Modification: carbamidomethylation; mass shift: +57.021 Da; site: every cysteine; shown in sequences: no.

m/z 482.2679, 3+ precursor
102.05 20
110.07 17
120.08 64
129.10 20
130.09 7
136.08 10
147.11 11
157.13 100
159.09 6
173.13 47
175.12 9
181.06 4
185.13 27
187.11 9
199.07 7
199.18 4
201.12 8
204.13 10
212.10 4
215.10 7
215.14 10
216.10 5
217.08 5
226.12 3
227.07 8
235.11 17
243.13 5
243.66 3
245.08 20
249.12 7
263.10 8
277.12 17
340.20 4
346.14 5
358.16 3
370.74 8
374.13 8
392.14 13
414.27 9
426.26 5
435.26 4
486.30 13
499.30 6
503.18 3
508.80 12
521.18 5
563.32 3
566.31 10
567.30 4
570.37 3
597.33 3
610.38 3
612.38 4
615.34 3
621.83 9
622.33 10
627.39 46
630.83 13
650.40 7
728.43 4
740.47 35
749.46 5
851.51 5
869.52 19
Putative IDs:
  ALEDFEIGRPLGK [0.99]
Mods: none
Elemental formula: C65H105N17O20
Cleavages seen: 10 of 12
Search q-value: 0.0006
From protein: Aurora kinase A (AURKA, O14965)
Residues: 129-141
Cleavage: one end was not made by the enzyme
Order not shown by the fragments: A1-L2, P10-L11
Fragment ions:
* 102.05 = E immonium
* 120.08 = F immonium
* 129.10 = y1-H2O
* 130.09 = y1-NH3
* 147.11 = y1
* 157.13 = a2
* 185.13 = b2
* 187.11 = y2-NH3
* 204.13 = y2
* 215.14 = internal LE-CO
* 217.08 = internal ED-CO
* 227.07 = internal ED-H2O
* 235.11 = internal DF-CO
* 243.13 = internal LE
* 245.08 = internal ED
* 249.12 = internal FE-CO
* 263.10 = internal DF
* 277.12 = internal FE
* 358.16 = internal LED
* 370.74 = y7²⁺
* 374.13 = internal EDF-H2O
* 392.14 = internal EDF
* 414.27 = y4
* 426.26 = y8-H2O²⁺
* 435.26 = y8²⁺
* 508.80 = y9²⁺
* 521.18 = internal EDFE
* 566.31 = y10²⁺
* 570.37 = y5
* 621.83 = y11-H2O²⁺
* 622.33 = y11-H2O²⁺ 13C
* 627.39 = y6
* 630.83 = y11²⁺
* 740.47 = y7
* 851.51 = y8-H2O
* 869.52 = y8

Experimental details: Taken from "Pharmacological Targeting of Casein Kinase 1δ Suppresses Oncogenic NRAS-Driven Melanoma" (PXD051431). Organism(s): Homo sapiens. Protease: trypsin. Acquisition details: instrument Q Exactive, fragmentation HCD.